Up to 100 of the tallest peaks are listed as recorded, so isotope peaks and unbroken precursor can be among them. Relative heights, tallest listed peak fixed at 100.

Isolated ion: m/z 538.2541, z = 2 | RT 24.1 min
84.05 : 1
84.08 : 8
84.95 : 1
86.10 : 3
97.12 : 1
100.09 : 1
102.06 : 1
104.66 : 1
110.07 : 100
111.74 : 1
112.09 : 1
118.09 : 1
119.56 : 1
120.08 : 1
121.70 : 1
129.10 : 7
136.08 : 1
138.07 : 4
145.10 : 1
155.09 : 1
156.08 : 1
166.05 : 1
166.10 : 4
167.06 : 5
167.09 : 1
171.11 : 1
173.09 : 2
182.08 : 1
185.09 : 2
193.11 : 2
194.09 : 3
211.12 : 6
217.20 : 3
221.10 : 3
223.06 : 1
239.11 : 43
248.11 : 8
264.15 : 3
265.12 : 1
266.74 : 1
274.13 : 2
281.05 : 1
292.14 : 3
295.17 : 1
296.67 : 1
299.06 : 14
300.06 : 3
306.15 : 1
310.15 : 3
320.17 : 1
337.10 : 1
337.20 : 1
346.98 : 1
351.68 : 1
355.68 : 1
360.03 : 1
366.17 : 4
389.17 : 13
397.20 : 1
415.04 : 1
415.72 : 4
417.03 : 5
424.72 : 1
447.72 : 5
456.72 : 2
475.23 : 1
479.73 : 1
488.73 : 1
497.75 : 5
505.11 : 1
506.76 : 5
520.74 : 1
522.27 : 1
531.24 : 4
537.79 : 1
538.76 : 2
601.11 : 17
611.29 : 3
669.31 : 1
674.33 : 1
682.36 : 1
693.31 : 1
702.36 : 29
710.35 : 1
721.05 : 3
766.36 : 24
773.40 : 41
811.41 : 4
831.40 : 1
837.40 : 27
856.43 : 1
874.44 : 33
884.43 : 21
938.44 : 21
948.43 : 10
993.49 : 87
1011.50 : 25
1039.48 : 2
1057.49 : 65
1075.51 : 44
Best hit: HTAPM(+15.99)RPSY
Conf.: 99%
Calculated monoisotopic mass: 1074.4917 Da; Matched intensity: 51%; Bond coverage: 7 of 8; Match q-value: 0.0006; Source protein: Tensin-1 (TNS1, Q9HBL0); Protein positions: 699-707; Taxon: Homo sapiens; Measured neutral mass: 1074.494 Da
Peak identities: [(110.07, "H immonium"), (112.09, "R-NH3 immonium"), (136.08, "Y immonium"), (182.08, "y1"), (211.12, "a2"), (221.10, "b2-H2O"), (239.11, "b2"), (292.14, "b3-H2O"), (310.15, "b3"), (355.68, "b6²⁺"), (366.17, "y3"), (447.72, "b8²⁺"), (522.27, "y4"), (669.31, "y5"), (693.31, "b6-NH3"), (702.36, "y6-CH4SO"), (766.36, "y6"), (773.40, "y7-CH4SO"), (837.40, "y7"), (874.44, "y8-CH4SO"), (938.44, "y8"), (1075.51, "precursor")]

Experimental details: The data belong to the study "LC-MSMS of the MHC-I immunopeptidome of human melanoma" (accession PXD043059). Taxon: Homo sapiens. The sample: extract: MHC class I immunoprecipitated peptides. Measurement was carried out with no protease digestion. Which instrument? orbitrap.